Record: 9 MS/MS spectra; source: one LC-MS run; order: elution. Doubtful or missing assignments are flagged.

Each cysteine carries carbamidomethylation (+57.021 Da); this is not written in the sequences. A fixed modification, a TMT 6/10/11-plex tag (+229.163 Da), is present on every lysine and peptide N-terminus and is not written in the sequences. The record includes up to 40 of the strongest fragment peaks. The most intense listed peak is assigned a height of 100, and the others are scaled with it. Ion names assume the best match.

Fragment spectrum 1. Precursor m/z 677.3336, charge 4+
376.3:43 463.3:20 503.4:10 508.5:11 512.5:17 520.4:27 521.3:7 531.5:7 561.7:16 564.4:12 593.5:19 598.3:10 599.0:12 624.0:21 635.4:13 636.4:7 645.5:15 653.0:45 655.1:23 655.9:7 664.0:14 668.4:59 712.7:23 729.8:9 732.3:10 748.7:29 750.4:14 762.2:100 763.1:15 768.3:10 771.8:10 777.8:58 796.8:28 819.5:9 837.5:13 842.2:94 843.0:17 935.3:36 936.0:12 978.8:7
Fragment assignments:
| m/z | ion |
|---|---|
| 376.3 | y_1 +K |
| 463.3 | y_2 +S |
| 520.4 | y_3 +G |
| 635.4 | y_4 +D |
| 750.4 | y_5 +D |
| 837.5 | y_6 +S |
| 512.5 | y_7 2+ +W |
| 668.4 | y_16 3+ |
| 598.3 | b_9 2+ |
| 655.1 | b_10 2+ +L |
| 712.7 | b_11 2+ +D |
| 762.2 | b_12 2+ +V |
| 842.2 | b_13 2+ +C |
| 935.3 | b_14 2+ +W |
| 978.8 | b_15 2+ +S |
| 819.5 | y_6-H2O |
| 521.3 | y_3 iso1 |
| 636.4 | y_4 iso1 |
Proposed peptide: AQQM[+15.9949]HTGPVLDVCWSDDGSK via the M+1 peak
Certainty: confident, 98%
Other contenders: none
Calculated mass: 2704.2991 Da

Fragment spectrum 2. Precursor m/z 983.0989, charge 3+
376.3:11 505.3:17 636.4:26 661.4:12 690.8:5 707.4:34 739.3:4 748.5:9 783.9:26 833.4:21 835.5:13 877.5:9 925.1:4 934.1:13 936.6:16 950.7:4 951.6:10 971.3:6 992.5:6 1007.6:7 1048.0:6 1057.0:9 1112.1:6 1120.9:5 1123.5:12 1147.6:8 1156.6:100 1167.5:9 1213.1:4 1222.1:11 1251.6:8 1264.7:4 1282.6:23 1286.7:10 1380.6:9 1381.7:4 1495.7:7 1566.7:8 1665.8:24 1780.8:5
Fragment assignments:
| m/z | ion |
|---|---|
| 376.3 | y_1 +K |
| 505.3 | y_2 +E |
| 636.4 | y_3 +M |
| 707.4 | y_4 +A |
| 835.5 | y_5 +Q |
| 936.6 | y_6 +T |
| 1007.6 | y_7 +A |
| 1167.5 | y_8 +C |
| 1282.6 | y_9 +D |
| 661.4 | b_4 |
| 877.5 | b_6 +SE |
| 992.5 | b_7 +D |
| 1123.5 | b_8 +M |
| 1251.6 | b_9 +Q |
| 1380.6 | b_10 +Q[+0.9840] |
| 1495.7 | b_11 +D |
| 1566.7 | b_12 +A |
| 783.9 | b_12 2+ |
| 1665.8 | b_13 +V |
| 833.4 | b_13 2+ |
| 1780.8 | b_14 +D |
| 971.3 | b_15 2+ +C |
| 1057.0 | b_17 2+ +AT |
| 1120.9 | b_18 2+ +Q |
| 1156.6 | b_19 2+ +A |
| 1222.1 | b_20 2+ +M |
| 1286.7 | b_21 2+ +E |
| 1264.7 | y_9-H2O |
| 739.3 | b_11-H2O 2+ |
| 1048.0 | b_17-H2O 2+ |
| 1112.1 | b_18-H2O 2+ |
| 1147.6 | b_19-H2O 2+ |
| 1213.1 | b_20-H2O 2+ |
| 748.5 | b_5 or b_11 2+ |
Proposed peptide: NADMSEDMQQ[+0.9840]DAVDCATQAMEK
Certainty: leaning, 80%
Other contenders: NADMSEDMQ[+0.9840]QDAVDCATQAMEK, doubtful, 15%
These differ only in where the modification sits.

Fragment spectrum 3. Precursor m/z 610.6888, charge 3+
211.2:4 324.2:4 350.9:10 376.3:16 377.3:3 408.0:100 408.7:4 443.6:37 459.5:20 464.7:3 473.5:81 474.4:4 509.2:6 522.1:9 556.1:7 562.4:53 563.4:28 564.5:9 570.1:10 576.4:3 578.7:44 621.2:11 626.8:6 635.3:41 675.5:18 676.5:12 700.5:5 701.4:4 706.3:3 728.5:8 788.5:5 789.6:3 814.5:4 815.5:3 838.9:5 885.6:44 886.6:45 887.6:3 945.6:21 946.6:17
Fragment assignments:
| m/z | ion |
|---|---|
| 376.3 | y_1 +K |
| 562.4 | y_2 +W |
| 675.5 | y_3 +I |
| 788.5 | y_4 +L |
| 885.6 | y_5 +P |
| 443.6 | y_5 2+ |
| 700.5 | b_4 |
| 350.9 | b_4 2+ |
| 814.5 | b_5 +N |
| 408.0 | b_5 2+ |
| 945.6 | b_6 +M |
| 473.5 | b_6 2+ |
| 522.1 | b_7 2+ +P |
| 578.7 | b_8 2+ +L |
| 635.3 | b_9 2+ +I |
| 377.3 | y_1 iso1 |
Proposed peptide: AVYHNMPLIWK
Certainty: confident, 99%
Other contenders: none
Calculated mass: 1829.0428 Da

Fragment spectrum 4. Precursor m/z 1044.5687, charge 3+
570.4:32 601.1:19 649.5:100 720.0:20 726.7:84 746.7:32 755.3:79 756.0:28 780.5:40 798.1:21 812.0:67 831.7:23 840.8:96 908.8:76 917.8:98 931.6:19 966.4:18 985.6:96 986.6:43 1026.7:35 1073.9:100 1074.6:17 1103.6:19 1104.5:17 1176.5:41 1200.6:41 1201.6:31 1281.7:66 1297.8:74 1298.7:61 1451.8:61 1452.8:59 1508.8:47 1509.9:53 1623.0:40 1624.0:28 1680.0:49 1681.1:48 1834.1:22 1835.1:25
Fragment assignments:
| m/z | ion |
|---|---|
| 570.4 | y_6 |
| 780.5 | y_8 +PL |
| 1103.6 | y_11 +PPE |
| 1200.6 | y_12 +P |
| 601.1 | y_12 2+ |
| 1297.8 | y_13 +P |
| 649.5 | y_13 2+ |
| 1451.8 | y_15 +PG |
| 726.7 | y_15 2+ |
| 1508.8 | y_16 +G |
| 755.3 | y_16 2+ |
| 1073.9 | y_23 2+ |
| 985.6 | b_7 |
| 720.0 | b_12 2+ |
| 1509.9 | b_13 +A |
| 1623.0 | b_14 +L |
| 1680.0 | b_15 +G |
| 840.8 | b_15 2+ |
| 1834.1 | b_17 +PG |
| 917.8 | b_17 2+ |
| 966.4 | b_18 2+ +P |
| 1176.5 | b_22 2+ |
| 831.7 | b_15-H2O 2+ |
| 908.8 | b_17-H2O 2+ |
| 986.6 | b_7 iso1 |
| 1201.6 | y_12 iso1 |
| 1298.7 | y_13 iso1 |
| 1452.8 | y_15 iso1 |
| 1624.0 | b_14 iso1 |
| 1681.1 | b_15 iso1 |
| 1835.1 | b_17 iso1 |
Proposed peptide: YITAHGLPPTASALGPGPPPPEPLPGSGPR via the M+1 peak
Certainty: fairly confident, 90%
Other contenders: none
Calculated mass: 3129.6814 Da

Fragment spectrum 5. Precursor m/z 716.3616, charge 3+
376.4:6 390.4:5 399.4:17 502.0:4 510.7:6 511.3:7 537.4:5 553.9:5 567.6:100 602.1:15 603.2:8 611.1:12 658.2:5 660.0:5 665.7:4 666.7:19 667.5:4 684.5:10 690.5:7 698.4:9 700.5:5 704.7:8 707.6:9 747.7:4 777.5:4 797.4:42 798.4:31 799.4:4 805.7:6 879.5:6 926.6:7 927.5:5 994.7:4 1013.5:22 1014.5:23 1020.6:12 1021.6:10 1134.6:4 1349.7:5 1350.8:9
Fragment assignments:
| m/z | ion |
|---|---|
| 390.4 | y_3 +TNR |
| 537.4 | y_4 +F |
| 700.5 | y_5 +Y |
| 797.4 | y_6 +P |
| 399.4 | y_6 2+ |
| 926.6 | y_7 +E |
| 1013.5 | y_8 +S |
| 690.5 | b_4 |
| 777.5 | b_5 +S |
| 1020.6 | b_7 +EN |
| 567.6 | b_8 2+ +I |
| 611.1 | b_9 2+ +S |
| 1349.7 | b_10 +E |
| 805.7 | b_12 2+ +PY |
| 602.1 | b_9-H2O 2+ |
| 666.7 | b_10-H2O 2+ |
| 1021.6 | b_7 iso1 |
Proposed peptide: FALESENISEPYFTNR via the M+1 peak
Certainty: fairly confident, 95%
Other contenders: none
Calculated mass: 2145.0581 Da

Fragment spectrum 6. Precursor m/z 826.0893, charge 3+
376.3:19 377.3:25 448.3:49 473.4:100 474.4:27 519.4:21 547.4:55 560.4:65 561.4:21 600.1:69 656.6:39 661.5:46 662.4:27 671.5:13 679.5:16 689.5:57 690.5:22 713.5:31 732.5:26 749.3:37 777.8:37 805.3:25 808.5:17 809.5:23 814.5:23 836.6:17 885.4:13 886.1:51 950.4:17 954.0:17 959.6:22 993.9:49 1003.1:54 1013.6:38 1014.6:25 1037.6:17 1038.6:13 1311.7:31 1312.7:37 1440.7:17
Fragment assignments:
| m/z | ion |
|---|---|
| 376.3 | y_1 +K |
| 473.4 | y_2 +P |
| 560.4 | y_3 +S |
| 689.5 | y_4 +E |
| 836.6 | y_5 +F |
| 1037.6 | y_8 +GGS |
| 519.4 | y_8 2+ |
| 661.5 | b_3 +TY[+79.9663]S |
| 1013.6 | b_7 |
| 600.1 | b_9 2+ +NA |
| 1311.7 | b_10 +I |
| 656.6 | b_10 2+ |
| 749.3 | b_12 2+ +QG |
| 777.8 | b_13 2+ +G |
| 671.5 | y_4-H2O |
| 885.4 | b_15-H2O 2+ |
| 732.5 | y_12 2+ or b_4 |
| 474.4 | y_2 iso1 |
| 561.4 | y_3 iso1 |
| 690.5 | y_4 iso1 |
| 1014.6 | b_7 iso1 |
| 1038.6 | y_8 iso1 |
Proposed peptide: TY[+79.9663]SAPAINAIQGGSFESPK
Certainty: tentative, 60%
Other contenders: TYS[+79.9663]APAINAIQGGSFESPK, doubtful, 30%
These differ only in where the modification sits.

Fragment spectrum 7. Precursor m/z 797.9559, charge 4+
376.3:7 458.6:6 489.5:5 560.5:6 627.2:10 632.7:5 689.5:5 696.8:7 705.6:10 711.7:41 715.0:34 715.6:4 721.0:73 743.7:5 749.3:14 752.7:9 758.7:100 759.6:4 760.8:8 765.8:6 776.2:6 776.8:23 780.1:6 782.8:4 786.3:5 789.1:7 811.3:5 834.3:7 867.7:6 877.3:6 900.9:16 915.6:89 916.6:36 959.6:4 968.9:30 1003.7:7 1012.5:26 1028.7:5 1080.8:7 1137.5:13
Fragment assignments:
| m/z | ion |
|---|---|
| 376.3 | y_1 +K |
| 489.5 | y_2 +L |
| 560.5 | y_3 +A |
| 689.5 | y_4 +E |
| 915.6 | y_6 +PE |
| 1028.7 | y_7 +L |
| 627.2 | y_9 2+ +SH |
| 867.7 | b_11 2+ |
| 968.9 | b_13 2+ +SD |
| 1012.5 | b_14 2+ +S |
| 1080.8 | b_15 2+ +H |
| 721.0 | b_15 3+ |
| 1137.5 | b_16 2+ +L |
| 758.7 | b_16 3+ |
| 900.9 | b_20 3+ |
| 959.6 | b_13-H2O 2+ |
| 916.6 | y_6 iso1 |
Proposed peptide: GKPVIFYQQTLSDSHLPEEALK via the M+1 peak
Certainty: fairly confident, 95%
Other contenders: none
Calculated mass: 3186.7897 Da

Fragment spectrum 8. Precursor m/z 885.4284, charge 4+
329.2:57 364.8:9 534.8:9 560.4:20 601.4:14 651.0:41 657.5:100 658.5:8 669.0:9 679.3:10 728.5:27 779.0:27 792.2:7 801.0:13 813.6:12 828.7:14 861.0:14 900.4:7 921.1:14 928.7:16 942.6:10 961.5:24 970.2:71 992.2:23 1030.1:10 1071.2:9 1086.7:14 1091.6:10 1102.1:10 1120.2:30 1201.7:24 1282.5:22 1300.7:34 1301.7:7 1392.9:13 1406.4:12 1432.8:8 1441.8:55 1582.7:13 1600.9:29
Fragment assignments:
| m/z | ion |
|---|---|
| 560.4 | y_3 +PSK |
| 657.5 | y_4 +P |
| 329.2 | y_4 2+ |
| 728.5 | y_5 +A |
| 364.8 | y_5 2+ |
| 669.0 | y_11 2+ |
| 779.0 | y_13 2+ +GY |
| 828.7 | y_14 2+ +V |
| 970.2 | y_17 2+ +PGE |
| 1091.6 | y_19 2+ +DQ |
| 1120.2 | y_20 2+ +G |
| 813.6 | b_5 |
| 1086.7 | b_8 +DSA |
| 1201.7 | b_9 +D |
| 601.4 | b_9 2+ |
| 1300.7 | b_10 +V |
| 651.0 | b_10 2+ |
| 1600.9 | b_13 +GDQ |
| 801.0 | b_13 2+ |
| 942.6 | b_16 2+ +PGE |
| 992.2 | b_17 2+ +V |
| 1102.1 | b_19 2+ +GY |
| 1406.4 | b_25 2+ |
| 1441.8 | b_26 2+ +A |
| 921.1 | y_17-H3PO4 2+ |
| 1071.2 | y_20-H3PO4 2+ |
| 792.2 | b_13-H2O 2+ |
| 1392.9 | b_26-H3PO4 2+ |
| 1432.8 | b_26-H2O 2+ |
| 928.7 | y_7 or b_6 |
| 861.0 | p-H3PO4 4+ |
| 658.5 | y_4 iso1 |
| 1301.7 | b_10 iso1 |
Proposed peptide: LIDLEDSADVGDQPGEVGYSGS[+79.9663]PAEAPPSK
Certainty: leaning, 75%
Other contenders: LIDLEDSADVGDQPGEVGYS[+79.9663]GSPAEAPPSK, doubtful, 10%
These differ only in where the modification sits.

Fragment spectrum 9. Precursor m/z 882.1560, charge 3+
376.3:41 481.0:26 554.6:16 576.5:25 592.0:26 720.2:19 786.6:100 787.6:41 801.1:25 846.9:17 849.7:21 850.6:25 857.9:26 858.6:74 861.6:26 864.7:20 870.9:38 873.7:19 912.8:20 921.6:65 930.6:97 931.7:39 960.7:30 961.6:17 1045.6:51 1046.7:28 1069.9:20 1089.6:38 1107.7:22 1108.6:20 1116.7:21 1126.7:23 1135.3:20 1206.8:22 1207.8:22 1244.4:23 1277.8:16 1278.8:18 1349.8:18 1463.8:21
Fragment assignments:
| m/z | ion |
|---|---|
| 376.3 | y_1 +K |
| 576.5 | y_3 +SI |
| 786.6 | y_5 +PL |
| 873.7 | y_6 +S |
| 930.6 | y_7 +G |
| 1045.6 | y_8 +N[+0.9840] |
| 592.0 | y_9 2+ +H |
| 720.2 | y_12 2+ +AAN |
| 861.6 | b_5 |
| 960.7 | b_6 +V |
| 1107.7 | b_7 +F |
| 554.6 | b_7 2+ |
| 1206.8 | b_8 +V |
| 1277.8 | b_9 +A |
| 857.9 | b_13 2+ |
| 1135.3 | b_19 2+ |
| 1278.8 | y_10-H2O |
| 1089.6 | b_7-H2O |
| 1069.9 | b_18-H2O 2+ or y_18-NH3 2+ |
| 787.6 | y_5 iso1 |
| 931.7 | y_7 iso1 |
| 961.6 | b_6 iso1 |
| 1046.7 | y_8 iso1 |
Proposed peptide: FIQENVFVAANHN[+0.9840]GSPLSIK
Certainty: fairly confident, 95%
Other contenders: none
Calculated mass: 2643.4426 Da

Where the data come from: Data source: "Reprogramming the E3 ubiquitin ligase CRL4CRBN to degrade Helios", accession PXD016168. This sample is of Homo sapiens origin. Conditions of this sample: run type: fraction series; strain: Jurkat; material: cells; health: T-cell acute lymphoblastic leukemia cell line; time: 4 hours; tmt channels: vehicle (DMSO) x3, ALV1 1 µM, ALV2 1 µM; fraction: 16. Cleaved with trypsin. MS2 spectra: CID, acquired on Orbitrap Fusion Lumos. Fragments were measured at unit resolution, so match them within 0.5 m/z.